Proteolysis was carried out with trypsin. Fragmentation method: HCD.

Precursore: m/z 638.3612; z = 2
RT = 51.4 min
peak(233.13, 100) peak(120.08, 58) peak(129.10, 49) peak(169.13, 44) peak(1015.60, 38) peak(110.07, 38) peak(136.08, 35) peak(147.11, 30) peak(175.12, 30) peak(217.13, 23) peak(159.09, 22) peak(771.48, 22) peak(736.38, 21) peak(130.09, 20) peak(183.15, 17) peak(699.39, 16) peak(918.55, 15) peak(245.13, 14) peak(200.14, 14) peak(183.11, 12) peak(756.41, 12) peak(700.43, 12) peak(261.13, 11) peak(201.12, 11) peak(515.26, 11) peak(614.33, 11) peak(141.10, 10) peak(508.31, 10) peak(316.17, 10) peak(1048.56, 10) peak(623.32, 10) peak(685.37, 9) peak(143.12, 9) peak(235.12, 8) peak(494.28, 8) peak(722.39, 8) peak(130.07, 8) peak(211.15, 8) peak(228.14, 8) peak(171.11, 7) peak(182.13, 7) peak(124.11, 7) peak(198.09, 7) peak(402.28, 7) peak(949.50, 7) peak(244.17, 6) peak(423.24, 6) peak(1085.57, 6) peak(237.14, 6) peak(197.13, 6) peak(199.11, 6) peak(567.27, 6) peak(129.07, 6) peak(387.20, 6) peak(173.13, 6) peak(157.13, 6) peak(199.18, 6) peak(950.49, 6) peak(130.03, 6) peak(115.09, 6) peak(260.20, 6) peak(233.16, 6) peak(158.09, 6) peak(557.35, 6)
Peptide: M[+15.9949]LPFAAQVAAIK
Confidence in the match: almost certain
Modified residues: oxidation on M1 | Calculated mass: 1274.7057 Da | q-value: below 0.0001 | Residues whose order the peaks leave open: M1-L2, A5-V8
Annotated peaks: 147.11 y1 +K, 260.20 y2 +I, 402.28 y4 +AA, 771.48 y8, 918.55 y9 +F, 1015.60 y10 +P, 508.31 y10²⁺, 261.13 b2 +M[+15.9949]L, 129.10 y1-H2O, 130.09 y1-NH3, 197.13 b2-CH4SO, 233.13 a2, 316.17 int. PFA, 387.20 int. PFAA, 515.26 int. PFAAQ, 614.33 int. PFAAQV, 120.08 imm(F)